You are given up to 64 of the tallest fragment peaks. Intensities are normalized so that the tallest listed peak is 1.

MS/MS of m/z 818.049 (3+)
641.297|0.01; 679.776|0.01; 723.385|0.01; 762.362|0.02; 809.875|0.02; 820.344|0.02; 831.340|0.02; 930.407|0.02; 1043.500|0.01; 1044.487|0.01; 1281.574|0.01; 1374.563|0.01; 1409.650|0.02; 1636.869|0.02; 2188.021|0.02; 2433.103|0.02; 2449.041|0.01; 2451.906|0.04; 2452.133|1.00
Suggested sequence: HQK(+86.04)ELNDMQAQLVEEC(+57.02)THR 0.30
Observed mass: 2451.125 Da
Interpreted peaks: 641.297 b10²⁺ | 831.340 y6 | 930.407 y7 | 1043.500 y8 | 1281.574 b10 | 1409.650 b11 | 2452.133 parent

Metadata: The sample was obtained from Mus musculus. The sample: material: kidney. Proteins were subjected to digestion with trypsin. Which instrument? timsTOF Pro. Fragments with a clear isotope pattern were recalculated as singly charged ions.